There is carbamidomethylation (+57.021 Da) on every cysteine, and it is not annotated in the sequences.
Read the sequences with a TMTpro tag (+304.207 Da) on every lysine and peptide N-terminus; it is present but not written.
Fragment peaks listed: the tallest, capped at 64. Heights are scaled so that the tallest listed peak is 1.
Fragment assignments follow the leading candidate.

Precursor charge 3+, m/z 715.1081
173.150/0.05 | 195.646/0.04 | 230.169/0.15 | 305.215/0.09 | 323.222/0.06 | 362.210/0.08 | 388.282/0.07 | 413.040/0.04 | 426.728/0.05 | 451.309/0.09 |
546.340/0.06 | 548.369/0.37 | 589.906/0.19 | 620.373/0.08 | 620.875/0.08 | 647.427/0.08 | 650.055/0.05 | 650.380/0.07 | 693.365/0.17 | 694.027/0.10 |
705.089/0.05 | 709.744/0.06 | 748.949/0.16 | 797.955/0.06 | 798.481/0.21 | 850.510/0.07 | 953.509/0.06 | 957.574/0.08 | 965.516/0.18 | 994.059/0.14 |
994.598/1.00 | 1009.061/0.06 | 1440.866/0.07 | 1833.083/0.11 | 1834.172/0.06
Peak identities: 548.369 y2 +PK | 589.906 y5^2+ +VKV | 647.427 y6^2+ +D | 965.516 b6 | 748.949 b8^2+ +VK | 798.481 b9^2+ +V | 305.215 intact tag
Putative peptide: GIVFEDVKVPK
Certainty: 0.90
Chemical formula: C82[13C]21H170N16[15N]6O25
Theoretical neutral mass: 2142.3234 Da
Precursor mass error: -9.8 ppm
Matched intensity: 29%
Cleavages seen: 4 of 10
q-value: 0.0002
Source protein: Medium-chain specific acyl-CoA dehydrogenase, mitochondrial (ACADM, P11310)
Position in protein: 249-259

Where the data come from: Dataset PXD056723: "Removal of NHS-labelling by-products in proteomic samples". The study's record names Homo sapiens and Bos taurus. Experimental condition: strain: Expi293; material: cell line tryptic peptides; treatment: Tris quench. The digest was prepared with trypsin. Spectra were recorded on Orbitrap Ascend using HCD fragmentation.